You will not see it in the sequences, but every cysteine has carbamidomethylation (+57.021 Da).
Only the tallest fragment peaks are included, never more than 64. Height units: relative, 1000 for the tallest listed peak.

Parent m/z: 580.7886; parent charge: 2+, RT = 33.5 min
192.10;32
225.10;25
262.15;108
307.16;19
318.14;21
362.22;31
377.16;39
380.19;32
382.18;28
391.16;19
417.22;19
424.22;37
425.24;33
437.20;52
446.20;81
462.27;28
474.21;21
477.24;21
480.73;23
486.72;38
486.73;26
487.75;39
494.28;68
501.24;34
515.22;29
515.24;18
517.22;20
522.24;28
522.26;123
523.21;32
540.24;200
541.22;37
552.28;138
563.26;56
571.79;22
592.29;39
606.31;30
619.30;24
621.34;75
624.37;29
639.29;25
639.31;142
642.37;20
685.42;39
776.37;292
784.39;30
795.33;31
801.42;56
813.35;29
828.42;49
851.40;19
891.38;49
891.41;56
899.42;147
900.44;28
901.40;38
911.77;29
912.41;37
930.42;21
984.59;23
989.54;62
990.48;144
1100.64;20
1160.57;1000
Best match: GLVDHVYDSR
P(correct): 99%
Mods: none
Elemental formula: C50H77N15O17
Error: +0.4 ppm
Explained intensity: 65%
Backbone bonds with an ion: 8 of 9
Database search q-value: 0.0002
Protein match: ATP-dependent Clp protease proteolytic subunit (clpP, B8GX16)
Position in protein: 192-201
Peak assignments: [(262.15, "y2"), (540.24, "y4"), (639.31, "y5"), (776.37, "y6"), (891.41, "y7"), (446.20, "y7²⁺"), (990.48, "y8"), (552.28, "y9²⁺"), (522.26, "b5"), (621.34, "b6"), (784.39, "b7"), (899.42, "b8"), (523.21, "y4-NH3"), (437.20, "y7-H2O²⁺"), (486.73, "y8-H2O²⁺"), (571.79, "parent-H2O²⁺"), (1160.57, "parent"), (515.22, "internal DHVY")]

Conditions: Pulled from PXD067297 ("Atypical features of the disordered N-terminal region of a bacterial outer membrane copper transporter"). The material is from Caulobacter vibrioides NA1000. Sample details: strain: NA1000; medium: PYE. Digest: trypsin. The spectra were recorded on timsTOF Pro.